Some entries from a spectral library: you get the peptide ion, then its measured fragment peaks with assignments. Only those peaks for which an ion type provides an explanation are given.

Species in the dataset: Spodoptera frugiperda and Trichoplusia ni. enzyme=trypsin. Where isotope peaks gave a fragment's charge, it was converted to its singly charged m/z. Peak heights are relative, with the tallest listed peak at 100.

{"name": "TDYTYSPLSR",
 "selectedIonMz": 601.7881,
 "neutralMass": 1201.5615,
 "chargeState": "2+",
 "ms2": [[136.076,67,"imm Y"],[175.120,4,"y1"],[189.087,15,"a2"],[201.124,4,"int(LS)"],[217.082,29,"b2"],[237.123,13,"int(YT-CO)"],[245.124,3,"y2-NH3"],[247.109,3,"int(YT-H2O)"],[251.101,4,"int(YS)"],[265.117,15,"int(YT)"],[279.098,4,"int(DY)"],[352.154,2,"a3"],[362.139,5,"b3-H2O"],[380.146,9,"b3"],[455.263,3,"y4-NH3"],[463.182,11,"b4-H2O"],[472.286,29,"y4"],[481.194,5,"b4"],[484.744,4,"y8-H2O++"],[559.320,57,"y5"],[722.384,100,"y6"],[823.432,96,"y7"],[968.491,3,"y8-H2O"],[986.497,58,"y8"],[1101.523,3,"y9"]]}
Confidence: confident, 99%

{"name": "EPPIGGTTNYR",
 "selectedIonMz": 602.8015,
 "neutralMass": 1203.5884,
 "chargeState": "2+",
 "ms2": [[199.108,18,"a2"],[209.093,19,"b2-H2O"],[489.754,8,"y9++"],[538.281,8,"y10++"],[654.316,7,"y5"],[711.346,19,"y6"],[768.363,100,"y7"],[881.439,15,"y8"],[978.505,77,"y9"]]}
Confidence: confident, 99%

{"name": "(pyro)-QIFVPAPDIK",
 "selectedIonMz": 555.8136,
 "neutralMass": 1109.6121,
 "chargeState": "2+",
 "ms2": [[120.081,38,"imm F"],[129.102,2,"y1-H2O"],[141.102,1,"int(PA-CO)"],[147.113,1,"y1"],[169.097,3,"int(PA)"],[197.127,2,"a2"],[213.087,6,"int(PD)"],[260.198,17,"y2"],[320.687,6,"y6++"],[326.171,8,"int(PDI)"],[344.197,3,"a3"],[372.192,24,"b3"],[381.178,9,"int(PAPD)"],[472.276,41,"y4"],[494.260,9,"int(PAPDI)"],[543.315,3,"y5"],[640.368,100,"y6"]]}
Confidence: confident, 99%